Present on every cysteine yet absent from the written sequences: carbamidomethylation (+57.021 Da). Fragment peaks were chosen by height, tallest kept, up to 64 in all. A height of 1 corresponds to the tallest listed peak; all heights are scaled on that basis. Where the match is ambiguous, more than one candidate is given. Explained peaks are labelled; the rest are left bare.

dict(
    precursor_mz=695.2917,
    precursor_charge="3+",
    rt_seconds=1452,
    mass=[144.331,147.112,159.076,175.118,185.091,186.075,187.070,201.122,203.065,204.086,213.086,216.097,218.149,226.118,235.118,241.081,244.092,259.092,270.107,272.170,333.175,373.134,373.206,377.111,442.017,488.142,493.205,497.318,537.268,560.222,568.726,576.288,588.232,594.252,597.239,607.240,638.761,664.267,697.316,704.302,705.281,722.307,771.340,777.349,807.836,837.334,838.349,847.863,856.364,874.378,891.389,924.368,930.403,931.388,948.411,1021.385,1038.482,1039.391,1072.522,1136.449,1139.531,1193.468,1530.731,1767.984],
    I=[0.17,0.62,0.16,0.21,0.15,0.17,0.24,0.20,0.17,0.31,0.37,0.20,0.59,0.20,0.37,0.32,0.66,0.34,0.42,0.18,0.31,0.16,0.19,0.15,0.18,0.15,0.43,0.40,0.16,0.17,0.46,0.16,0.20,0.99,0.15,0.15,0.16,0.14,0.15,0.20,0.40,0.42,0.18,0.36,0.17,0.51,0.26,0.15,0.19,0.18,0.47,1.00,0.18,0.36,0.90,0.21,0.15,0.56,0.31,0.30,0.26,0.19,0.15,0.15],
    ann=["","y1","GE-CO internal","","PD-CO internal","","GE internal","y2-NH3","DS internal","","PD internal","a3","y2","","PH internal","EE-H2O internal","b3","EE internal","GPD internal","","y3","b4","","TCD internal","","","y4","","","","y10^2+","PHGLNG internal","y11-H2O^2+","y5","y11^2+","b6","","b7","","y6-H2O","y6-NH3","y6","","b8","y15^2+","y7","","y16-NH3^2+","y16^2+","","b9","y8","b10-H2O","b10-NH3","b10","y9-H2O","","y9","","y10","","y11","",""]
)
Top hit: GGEEPHGLNGPDSDQTCDAK - 0.99
Mods: only the fixed ones | Calculated monoisotopic mass: 2082.8549 Da | Bonds covered: 17 of 19 | Species: Sparus aurata | Order not shown by the fragments: G1-E3

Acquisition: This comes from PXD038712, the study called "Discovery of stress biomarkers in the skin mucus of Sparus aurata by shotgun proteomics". Organism of origin: Sparus aurata. Experimental condition: material: skin mucus; treatment: hypoxia. Protease for the digest: trypsin. The mass spectrometer was Q Exactive.